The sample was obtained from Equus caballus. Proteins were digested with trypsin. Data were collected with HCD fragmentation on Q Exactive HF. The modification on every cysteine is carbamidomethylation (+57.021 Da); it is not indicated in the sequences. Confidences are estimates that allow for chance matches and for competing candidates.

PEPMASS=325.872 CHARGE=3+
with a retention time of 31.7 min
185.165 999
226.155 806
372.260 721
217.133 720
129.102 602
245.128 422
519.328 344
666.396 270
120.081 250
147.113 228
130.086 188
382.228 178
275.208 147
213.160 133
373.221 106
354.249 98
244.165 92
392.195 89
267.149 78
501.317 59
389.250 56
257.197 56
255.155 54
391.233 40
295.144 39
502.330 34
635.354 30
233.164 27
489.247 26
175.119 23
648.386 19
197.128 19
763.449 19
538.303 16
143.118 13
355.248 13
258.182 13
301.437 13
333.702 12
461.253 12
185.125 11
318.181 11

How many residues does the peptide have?
The peptide is 8 residues long.

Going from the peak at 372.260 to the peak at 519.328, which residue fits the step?
Between the peaks lies a gap of 147.068, matching phenylalanine (F), for which the residue mass is 147.068.

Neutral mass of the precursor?
974.594 Da, where the mass equals 3 times (m/z − 1.00728).

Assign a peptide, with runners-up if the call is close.
1) VIPFFPKK (confidence 0.99)

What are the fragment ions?
120.08 -> Imm-F; 129.10 -> y1-H2O; 130.09 -> y1-NH3; 147.11 -> y1; 185.17 -> a2; 213.16 -> b2; 217.13 -> internal-PF-CO; 226.16 -> internal-PK; 245.13 -> internal-PF; 255.16 -> y6^3; 257.20 -> y2-H2O; 258.18 -> y2-NH3; 267.15 -> internal-FF-CO; 275.21 -> y2; 295.14 -> internal-FF; 333.70 -> y5^2; 354.25 -> y3-H2O; 372.26 -> y3; 373.22 -> internal-FPK; 382.23 -> y6^2; 392.20 -> internal-PFF; 489.25 -> internal-PFFP; 501.32 -> y4-H2O; 519.33 -> y4; 666.40 -> y5; 763.45 -> y6